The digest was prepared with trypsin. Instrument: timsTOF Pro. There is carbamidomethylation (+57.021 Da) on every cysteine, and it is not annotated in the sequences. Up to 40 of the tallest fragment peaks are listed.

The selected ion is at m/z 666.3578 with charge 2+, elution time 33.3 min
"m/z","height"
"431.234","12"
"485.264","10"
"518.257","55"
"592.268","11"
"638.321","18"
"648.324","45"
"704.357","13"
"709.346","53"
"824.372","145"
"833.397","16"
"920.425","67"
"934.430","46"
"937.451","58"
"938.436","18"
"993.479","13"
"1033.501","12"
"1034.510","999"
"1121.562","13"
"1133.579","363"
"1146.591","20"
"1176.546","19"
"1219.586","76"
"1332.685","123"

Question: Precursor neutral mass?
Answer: Multiplying (m/z − 1.00728) by 2 gives a neutral mass of 1330.701 Da.

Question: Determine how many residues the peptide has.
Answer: The peptide is 11 residues long.

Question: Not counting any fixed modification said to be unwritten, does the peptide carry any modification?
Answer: No, none.

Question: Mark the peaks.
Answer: y5 = 709.346, y6 = 824.372, y7-17 = 920.425, y7 = 937.451, y8 = 1034.510, y9 = 1133.579

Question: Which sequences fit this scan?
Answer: VVVPLDELYER, 99%

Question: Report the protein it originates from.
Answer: Nudix hydrolase domain-containing protein (PDIGIT_LOCUS12385, A0A9W4UP23), residues 242 to 252.